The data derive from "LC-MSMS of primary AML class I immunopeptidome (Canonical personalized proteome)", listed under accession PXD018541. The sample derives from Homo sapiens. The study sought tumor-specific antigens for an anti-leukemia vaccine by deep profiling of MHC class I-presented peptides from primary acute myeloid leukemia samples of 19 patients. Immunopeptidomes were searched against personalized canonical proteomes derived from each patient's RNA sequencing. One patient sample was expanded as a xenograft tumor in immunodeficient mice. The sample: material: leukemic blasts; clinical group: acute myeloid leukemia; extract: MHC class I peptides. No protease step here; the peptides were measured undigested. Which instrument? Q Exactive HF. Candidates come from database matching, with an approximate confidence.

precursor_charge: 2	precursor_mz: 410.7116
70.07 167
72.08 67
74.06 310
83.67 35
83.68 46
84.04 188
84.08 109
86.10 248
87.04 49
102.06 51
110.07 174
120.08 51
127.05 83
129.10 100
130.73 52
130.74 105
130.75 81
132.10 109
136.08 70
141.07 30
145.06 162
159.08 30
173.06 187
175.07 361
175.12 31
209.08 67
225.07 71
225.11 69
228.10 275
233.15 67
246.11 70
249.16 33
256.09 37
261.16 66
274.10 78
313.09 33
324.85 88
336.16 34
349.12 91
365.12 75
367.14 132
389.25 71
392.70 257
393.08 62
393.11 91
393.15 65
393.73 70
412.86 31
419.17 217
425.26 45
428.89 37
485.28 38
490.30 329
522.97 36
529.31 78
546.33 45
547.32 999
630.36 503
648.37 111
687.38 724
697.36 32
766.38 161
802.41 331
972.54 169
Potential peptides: {"DGTGTRTI": "confident, 99%"}
Chemical formula: C32H57N11O14
Theoretical neutral mass: 819.4086 Da
Precursor mass error: +0.0 ppm
Share of listed intensity explained: 48%
From protein: Homeodomain-interacting protein kinase 1 (HIPK1, Q86Z02)
Position in protein: 978-985
Species: Homo sapiens
Labelled peaks: [(132.10, "y1"), (233.15, "y2"), (389.25, "y3"), (490.30, "y4"), (547.32, "y5"), (648.37, "y6"), (173.06, "b2"), (274.10, "b3"), (529.31, "y5-H2O"), (630.36, "y6-H2O"), (687.38, "y7-H2O"), (256.09, "b3-H2O"), (336.16, "b7-H2O++"), (145.06, "a2"), (246.11, "a3"), (141.07, "internal GT-H2O"), (159.08, "internal GT"), (74.06, "imm. T"), (86.10, "imm. L/I")]